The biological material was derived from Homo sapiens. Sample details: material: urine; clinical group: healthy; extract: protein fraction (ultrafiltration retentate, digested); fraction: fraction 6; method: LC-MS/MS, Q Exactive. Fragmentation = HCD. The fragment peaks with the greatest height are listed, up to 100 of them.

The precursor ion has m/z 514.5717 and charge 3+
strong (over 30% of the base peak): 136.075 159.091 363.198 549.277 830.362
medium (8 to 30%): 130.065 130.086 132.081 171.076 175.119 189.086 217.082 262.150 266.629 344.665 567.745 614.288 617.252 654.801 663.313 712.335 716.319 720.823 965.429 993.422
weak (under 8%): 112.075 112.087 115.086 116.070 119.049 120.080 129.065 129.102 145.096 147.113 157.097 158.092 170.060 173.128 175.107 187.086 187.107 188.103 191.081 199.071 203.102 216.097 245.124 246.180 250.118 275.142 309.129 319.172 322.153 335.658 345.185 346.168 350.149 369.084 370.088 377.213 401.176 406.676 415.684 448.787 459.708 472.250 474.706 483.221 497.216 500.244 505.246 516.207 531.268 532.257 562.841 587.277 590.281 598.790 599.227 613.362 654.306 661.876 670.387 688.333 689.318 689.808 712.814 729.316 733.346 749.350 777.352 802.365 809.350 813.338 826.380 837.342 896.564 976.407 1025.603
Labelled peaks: y3+ (363.198); immonium Y (136.075); y4+ (549.277); immonium W (159.091); b7+ (830.362); y1+ (175.119); y5+ (712.335); y2+ (262.150); b5+ (617.252); b6+ (716.319); y10++ (663.313); y4-NH3++ (266.629); b2+ (217.082); a8+ (965.429); a2+ (189.086); b8+ (993.422); y10-NH3++ (654.801); y11++ (720.823); DER internal (401.176); y2-NH3+ (245.124); y1-NH3+ (158.092); y6+ (826.380); y3-NH3+ (346.168); b5++ (309.129); y10-H2O++ (654.306); y4-H2O+ (531.268); y9++ (598.790); y3-H2O+ (345.185); b7-NH3+ (813.338); DERD internal (516.207); a7+ (802.365); immonium R-NH3 (112.087); ERDV internal (500.244); b6-NH3++ (350.149); b2-H2O+ (199.071); y4++ (275.142); y9-NH3++ (590.281); b8++ (497.216); y6-NH3+ (809.350); b7-H2O++ (406.676); b7++ (415.684)
Candidate: TDERDVNYWTSR (confidence 0.99)
Chemical formula: C65H96N20O24
Bond coverage: 10 of 11
From protein: Hepatitis A virus cellular receptor 2 (HAVCR2, Q8TDQ0)
Measured neutral mass: 1540.693 Da
Order not shown by the fragments: R4-D5